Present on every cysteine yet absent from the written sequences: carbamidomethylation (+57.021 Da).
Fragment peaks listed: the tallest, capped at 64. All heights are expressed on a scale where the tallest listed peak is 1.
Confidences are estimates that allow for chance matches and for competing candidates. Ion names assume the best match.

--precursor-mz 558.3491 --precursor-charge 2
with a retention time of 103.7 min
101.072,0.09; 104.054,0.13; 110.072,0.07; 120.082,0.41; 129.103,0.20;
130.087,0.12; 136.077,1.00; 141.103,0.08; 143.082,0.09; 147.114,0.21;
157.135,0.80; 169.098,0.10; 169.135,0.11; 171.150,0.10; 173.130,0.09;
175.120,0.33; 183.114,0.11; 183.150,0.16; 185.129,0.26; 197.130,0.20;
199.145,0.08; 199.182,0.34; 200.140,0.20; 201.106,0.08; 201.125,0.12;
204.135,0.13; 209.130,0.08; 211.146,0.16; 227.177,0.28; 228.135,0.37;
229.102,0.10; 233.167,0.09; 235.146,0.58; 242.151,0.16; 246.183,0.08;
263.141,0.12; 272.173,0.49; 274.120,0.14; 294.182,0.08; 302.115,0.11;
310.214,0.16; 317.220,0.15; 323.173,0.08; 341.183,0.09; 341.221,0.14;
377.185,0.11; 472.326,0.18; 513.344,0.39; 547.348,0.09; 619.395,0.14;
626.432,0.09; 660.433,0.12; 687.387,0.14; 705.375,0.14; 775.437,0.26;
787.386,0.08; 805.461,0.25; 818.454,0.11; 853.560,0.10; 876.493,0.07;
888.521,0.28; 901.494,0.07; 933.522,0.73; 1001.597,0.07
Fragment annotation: 129.103 is y1-H2O | 130.087 is y1-NH3 | 136.077 is immonium Y | 147.114 is y1 | 204.135 is y2 | 235.146 is a2 | 263.141 is b2 | 310.214 is IPV internal | 317.220 is y3 | 341.221 is NII internal | 377.185 is b3 | 513.344 is y5 | 626.432 is y6 | 853.560 is y8
Leading candidate: YVNIIPVIGK 0.99
Mods: none; Chemical formula: C54H90N12O13; Calculated monoisotopic mass: 1114.6750 Da; Precursor mass error: +7.7 ppm; Explained intensity: 28%; Bonds covered: 7 of 9; Source protein: Septation protein 7 (SEP7, Q59VX8); Location: 208-217; Organism: Candida albicans; Residues the ladder does not order: Y1-V2, P6-V7
Another precursor seems to contribute: AIGAGEFALLR/2 at m/z 559.33, with 175.120 is y1 | 185.129 is b2 | 242.151 is b3 | 472.326 is y4 | 619.395 is y5 | 805.461 is y7 | 933.522 is y9

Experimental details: The sample material stems from Candida albicans. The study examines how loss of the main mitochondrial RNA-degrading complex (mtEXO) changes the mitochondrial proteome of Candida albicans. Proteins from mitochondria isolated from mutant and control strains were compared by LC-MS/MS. The sample: material: isolated mitochondria; extract: FASP trypsin digest. Protease: trypsin. Fragmentation was carried out by HCD, with LTQ Orbitrap Elite as the instrument.